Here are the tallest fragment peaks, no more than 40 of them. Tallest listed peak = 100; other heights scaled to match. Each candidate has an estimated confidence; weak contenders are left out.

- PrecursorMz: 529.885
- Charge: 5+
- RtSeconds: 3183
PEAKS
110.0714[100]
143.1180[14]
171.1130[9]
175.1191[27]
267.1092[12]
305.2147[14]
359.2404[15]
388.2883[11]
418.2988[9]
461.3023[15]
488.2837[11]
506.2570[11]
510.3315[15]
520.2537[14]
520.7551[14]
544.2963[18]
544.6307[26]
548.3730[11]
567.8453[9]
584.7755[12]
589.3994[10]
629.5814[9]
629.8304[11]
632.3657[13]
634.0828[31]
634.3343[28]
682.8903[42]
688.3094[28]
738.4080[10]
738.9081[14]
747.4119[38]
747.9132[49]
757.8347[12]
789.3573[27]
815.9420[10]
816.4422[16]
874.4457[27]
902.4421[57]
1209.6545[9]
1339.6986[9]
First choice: LGLMRDDTLHETEDVK[+304.2071]EAIR (prob. 99%)
Modified residues: a TMTpro tag on K16
Formula: C106[13C]7H190N30[15N]2O38S
Calculated monoisotopic mass: 2644.3815 Da
Matched intensity: 67%
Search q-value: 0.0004
Residues whose order the peaks leave open: L1-G2, L3-T8, V15-K16, A18-I19
Assignments: {"immonium H": 110.0714, "a2": 143.1180, "b2": 171.1130, "y1": 175.1191, "HE internal": 267.1092, "cleaved tag": 305.2147, "y3": 359.2404, "y4": 488.2837, "y6++": 510.3315, "y11+++": 544.2963, "y11+++ 13C": 544.6307, "y7++": 567.8453, "y8++": 632.3657, "y9++": 682.8903, "y10-H2O++": 738.4080, "y10-H2O++ 13C": 738.9081, "y10++": 747.4119, "y10++ 13C": 747.9132, "y11++": 815.9420, "y11++ 13C": 816.4422, "a8": 874.4457, "b8": 902.4421}

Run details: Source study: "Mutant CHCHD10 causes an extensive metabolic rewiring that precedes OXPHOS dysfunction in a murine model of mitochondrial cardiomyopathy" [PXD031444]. The sample derives from Mus musculus. Sample details: material: heart. The protease used was trypsin. Spectra were recorded on Orbitrap Fusion Lumos using HCD fragmentation.